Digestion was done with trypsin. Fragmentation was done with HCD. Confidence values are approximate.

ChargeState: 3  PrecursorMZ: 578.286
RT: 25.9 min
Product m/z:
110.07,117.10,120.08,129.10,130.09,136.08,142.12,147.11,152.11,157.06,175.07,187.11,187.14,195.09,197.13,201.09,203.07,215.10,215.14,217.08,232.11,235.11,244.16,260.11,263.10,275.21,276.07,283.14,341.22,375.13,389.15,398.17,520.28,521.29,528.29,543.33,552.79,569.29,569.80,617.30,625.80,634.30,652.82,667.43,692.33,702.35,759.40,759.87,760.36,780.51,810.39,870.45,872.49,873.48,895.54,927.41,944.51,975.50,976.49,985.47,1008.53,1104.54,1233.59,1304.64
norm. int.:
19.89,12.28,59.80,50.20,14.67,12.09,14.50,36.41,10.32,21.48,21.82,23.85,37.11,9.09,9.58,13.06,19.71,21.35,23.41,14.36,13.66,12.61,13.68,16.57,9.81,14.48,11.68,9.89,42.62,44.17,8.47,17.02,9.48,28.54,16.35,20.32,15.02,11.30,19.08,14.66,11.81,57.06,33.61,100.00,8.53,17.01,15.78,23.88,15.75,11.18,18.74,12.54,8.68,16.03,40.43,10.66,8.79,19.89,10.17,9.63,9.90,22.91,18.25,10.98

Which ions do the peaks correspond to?
y1 +K (147.11), y2 +K (275.21), y7 (872.49), y8 +C (975.50), y9 +E (1104.54), y9++ (552.79), y10 +E (1233.59), y10++ (617.30), y11 +A (1304.64), y11++ (652.82), y12++ +V (702.35), y13++ +D (759.87), y14++ +T (810.39), b2 +LT (215.14), y1-H2O (129.10), y1-NH3 (130.09), b2-H2O (197.13), a2 (187.14)

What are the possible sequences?
LTDVAEECQNNQLKK
Confidence: almost certain, 99%

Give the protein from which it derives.
1-phosphatidylinositol 4,5-bisphosphate phosphodiesterase beta-1 (PLCB1, Q9NQ66, Homo sapiens), residues 1042 to 1056; it is shared, with other genes numbering 2.